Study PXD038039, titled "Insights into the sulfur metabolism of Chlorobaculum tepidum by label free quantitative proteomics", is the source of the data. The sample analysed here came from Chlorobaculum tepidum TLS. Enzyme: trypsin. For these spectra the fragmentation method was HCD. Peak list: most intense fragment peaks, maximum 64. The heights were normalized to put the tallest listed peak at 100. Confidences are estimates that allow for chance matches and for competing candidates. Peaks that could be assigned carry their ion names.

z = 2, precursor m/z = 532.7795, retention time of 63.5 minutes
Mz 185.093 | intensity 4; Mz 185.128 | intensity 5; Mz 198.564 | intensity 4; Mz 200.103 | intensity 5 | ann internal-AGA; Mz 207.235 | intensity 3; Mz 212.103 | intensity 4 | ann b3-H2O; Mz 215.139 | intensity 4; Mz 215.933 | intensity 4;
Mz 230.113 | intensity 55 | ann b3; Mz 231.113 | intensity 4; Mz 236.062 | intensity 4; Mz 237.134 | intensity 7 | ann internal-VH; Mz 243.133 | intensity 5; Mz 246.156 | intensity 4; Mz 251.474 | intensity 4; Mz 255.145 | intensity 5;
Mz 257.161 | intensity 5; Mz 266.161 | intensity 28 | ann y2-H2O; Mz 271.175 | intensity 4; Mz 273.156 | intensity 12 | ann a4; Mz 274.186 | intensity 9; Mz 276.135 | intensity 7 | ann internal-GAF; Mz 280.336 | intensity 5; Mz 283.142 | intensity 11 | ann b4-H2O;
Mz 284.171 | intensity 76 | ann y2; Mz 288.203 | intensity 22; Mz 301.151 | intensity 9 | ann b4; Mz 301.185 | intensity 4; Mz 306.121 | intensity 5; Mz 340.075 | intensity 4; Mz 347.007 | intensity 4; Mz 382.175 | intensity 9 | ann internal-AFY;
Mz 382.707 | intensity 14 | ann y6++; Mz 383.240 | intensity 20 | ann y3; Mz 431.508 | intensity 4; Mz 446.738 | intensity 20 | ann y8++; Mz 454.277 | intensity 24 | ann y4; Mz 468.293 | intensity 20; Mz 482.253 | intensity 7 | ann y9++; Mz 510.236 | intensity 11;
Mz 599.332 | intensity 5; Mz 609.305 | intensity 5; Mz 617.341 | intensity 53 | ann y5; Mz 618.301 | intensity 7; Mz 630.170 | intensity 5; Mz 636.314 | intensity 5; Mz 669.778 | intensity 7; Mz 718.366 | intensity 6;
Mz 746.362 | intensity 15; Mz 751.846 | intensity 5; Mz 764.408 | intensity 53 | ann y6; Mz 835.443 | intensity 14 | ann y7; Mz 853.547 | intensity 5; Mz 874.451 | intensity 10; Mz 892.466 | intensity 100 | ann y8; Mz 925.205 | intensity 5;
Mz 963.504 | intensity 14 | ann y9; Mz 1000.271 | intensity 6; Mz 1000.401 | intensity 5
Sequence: TAGAFYAVHK (prob. 99%)
Mods: none
Calculated mass: 1063.5451 Da
Precursor error: -0.6 ppm
Bonds covered: 8 of 9
Peptide ends: one end was not made by the enzyme
Order not fixed by the main ion series: H9-K10